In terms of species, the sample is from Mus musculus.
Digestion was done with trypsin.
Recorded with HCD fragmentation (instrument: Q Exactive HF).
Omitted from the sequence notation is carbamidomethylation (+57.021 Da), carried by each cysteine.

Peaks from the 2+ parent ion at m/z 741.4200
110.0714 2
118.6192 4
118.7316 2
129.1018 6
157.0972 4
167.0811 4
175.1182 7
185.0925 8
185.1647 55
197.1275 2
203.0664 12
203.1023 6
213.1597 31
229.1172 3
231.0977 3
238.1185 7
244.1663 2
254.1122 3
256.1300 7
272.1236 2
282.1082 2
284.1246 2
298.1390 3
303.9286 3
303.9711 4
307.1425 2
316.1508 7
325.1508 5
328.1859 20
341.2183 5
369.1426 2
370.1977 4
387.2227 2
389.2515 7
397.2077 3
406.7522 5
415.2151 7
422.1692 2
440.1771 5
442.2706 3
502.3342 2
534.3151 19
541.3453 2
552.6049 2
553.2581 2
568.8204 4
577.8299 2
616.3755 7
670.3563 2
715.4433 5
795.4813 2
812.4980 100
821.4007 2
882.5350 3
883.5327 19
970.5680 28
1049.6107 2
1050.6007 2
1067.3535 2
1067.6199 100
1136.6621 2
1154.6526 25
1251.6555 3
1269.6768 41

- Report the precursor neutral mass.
  1480.825 Da = 2 × (m/z − 1.00728).

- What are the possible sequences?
  VLDSPSAPVNLTIR, 0.99

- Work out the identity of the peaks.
  internal-SP-CO	157.0972
internal-SP-H2O	167.0811
y(1)	175.1182
internal-SP	185.0925
a(2)	185.1647
internal-PV	197.1275
internal-DS	203.0664
b(2)	213.1597
internal-LD	229.1172
internal-PSA-H2O	238.1185
internal-SPS-H2O	254.1122
internal-PSA	256.1300
internal-SPS	272.1236
internal-LDS-H2O	298.1390
internal-LDS	316.1508
b(3)	328.1859
a(4)	387.2227
y(3)	389.2515
b(4)-H2O	397.2077
y(7)++	406.7522
b(4)	415.2151
y(8)++	442.2706
y(4)	502.3342
y(10)++	534.3151
y(11)-H2O++	568.8204
y(11)++	577.8299
y(5)	616.3755
y(6)	715.4433
y(7)	812.4980
y(8)	883.5327
y(9)	970.5680
y(10)-H2O	1049.6107
y(10)-NH3	1050.6007
y(10)	1067.6199
y(11)	1154.6526
y(12)-H2O	1251.6555
y(12)	1269.6768